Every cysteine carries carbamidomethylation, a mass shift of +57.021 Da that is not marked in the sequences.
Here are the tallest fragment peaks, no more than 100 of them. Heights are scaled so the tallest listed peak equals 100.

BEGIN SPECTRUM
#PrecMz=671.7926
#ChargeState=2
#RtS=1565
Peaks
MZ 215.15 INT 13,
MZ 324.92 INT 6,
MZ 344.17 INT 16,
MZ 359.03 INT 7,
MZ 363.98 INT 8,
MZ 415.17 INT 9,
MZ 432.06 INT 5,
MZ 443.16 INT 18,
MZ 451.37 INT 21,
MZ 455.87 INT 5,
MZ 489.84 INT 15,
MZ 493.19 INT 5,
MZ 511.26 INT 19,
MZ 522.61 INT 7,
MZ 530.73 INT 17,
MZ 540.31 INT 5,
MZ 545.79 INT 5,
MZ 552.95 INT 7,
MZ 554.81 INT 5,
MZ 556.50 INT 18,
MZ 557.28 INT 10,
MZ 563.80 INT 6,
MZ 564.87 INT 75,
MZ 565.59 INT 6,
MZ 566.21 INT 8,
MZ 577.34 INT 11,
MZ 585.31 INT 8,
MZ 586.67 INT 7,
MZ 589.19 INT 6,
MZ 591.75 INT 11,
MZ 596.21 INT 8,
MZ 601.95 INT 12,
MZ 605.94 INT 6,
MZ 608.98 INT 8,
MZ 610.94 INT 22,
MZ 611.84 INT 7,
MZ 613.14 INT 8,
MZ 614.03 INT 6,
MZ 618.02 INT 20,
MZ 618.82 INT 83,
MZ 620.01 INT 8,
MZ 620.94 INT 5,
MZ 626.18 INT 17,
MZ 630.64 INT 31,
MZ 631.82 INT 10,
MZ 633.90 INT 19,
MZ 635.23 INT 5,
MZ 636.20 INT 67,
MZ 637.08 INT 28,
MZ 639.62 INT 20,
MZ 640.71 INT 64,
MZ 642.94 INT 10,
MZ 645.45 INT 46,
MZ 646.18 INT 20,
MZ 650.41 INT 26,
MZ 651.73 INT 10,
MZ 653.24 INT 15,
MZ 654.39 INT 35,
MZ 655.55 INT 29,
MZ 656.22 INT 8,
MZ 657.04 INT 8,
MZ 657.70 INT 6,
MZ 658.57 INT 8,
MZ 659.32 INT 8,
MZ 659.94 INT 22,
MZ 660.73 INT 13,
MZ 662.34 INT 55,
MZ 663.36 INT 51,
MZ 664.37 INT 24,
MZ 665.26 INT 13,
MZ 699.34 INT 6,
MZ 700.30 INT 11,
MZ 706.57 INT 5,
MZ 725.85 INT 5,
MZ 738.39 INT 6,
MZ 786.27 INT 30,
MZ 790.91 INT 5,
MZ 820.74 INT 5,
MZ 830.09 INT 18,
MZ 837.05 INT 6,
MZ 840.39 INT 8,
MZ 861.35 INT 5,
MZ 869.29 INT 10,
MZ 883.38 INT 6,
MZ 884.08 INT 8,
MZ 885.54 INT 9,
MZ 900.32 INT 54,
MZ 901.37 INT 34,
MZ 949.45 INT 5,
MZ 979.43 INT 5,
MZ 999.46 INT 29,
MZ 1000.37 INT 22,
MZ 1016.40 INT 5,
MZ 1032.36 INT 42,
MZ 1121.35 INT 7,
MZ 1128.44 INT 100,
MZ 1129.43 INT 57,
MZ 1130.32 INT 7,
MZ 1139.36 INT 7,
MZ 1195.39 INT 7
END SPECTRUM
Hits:
- TIEVNCDFCGK | high
Molecular formula: C55H87N15O20S2
Matched intensity: 35%
Protein: 33 kDa chaperonin (hslO, A0ABT5UTP3)
Protein's organism: Eubacterium limosum
Precursor neutral mass: 1341.571 Da
Order not fixed by the main ion series: T1-I2, G10-K11
Assignments: 363.98 = y3; 511.26 = y4; 626.18 = y5; 786.27 = y6; 900.32 = y7; 999.46 = y8; 1128.44 = y9; 564.87 = y9 2+; 215.15 = b2; 344.17 = b3; 443.16 = b4; 979.43 = b8; 1139.36 = b9; 493.19 = y4-H2O; 883.38 = y7-NH3; 540.31 = b5-NH3; 699.34 = b6-H2O; 700.30 = b6-NH3; 1121.35 = b9-H2O; 415.17 = a4; 662.34 = p-H2O 2+; 901.37 = y7 M+1; 1000.37 = y8 M+1; 1129.43 = y9 M+1

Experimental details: Sample organism: Eubacterium limosum. Sample conditions: strain: ATCC 8486; genome: CP019962.1; material: cells; treatment: gamma-butyrobetaine as growth substrate; dose: 50 mM; medium: defined anaerobic low salt medium. Enzyme used for proteolysis: trypsin. Data were collected on Orbitrap Fusion. Fragment tolerance: 0.5 m/z.